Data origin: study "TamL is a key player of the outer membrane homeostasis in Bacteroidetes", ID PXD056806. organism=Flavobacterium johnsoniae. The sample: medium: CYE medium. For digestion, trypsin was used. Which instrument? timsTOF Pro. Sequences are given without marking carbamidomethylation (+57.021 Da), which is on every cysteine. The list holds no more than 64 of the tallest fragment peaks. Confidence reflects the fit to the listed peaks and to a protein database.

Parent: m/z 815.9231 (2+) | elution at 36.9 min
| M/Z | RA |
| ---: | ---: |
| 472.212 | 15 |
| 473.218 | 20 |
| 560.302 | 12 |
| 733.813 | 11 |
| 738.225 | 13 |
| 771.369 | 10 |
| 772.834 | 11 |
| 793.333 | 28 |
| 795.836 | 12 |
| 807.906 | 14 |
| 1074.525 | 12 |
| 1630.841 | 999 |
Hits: {"RAEDGLNTTIGEGGIK": "tentative"}
Annotated peaks: 560.302 is y6, 472.212 is b4, 1630.841 is prec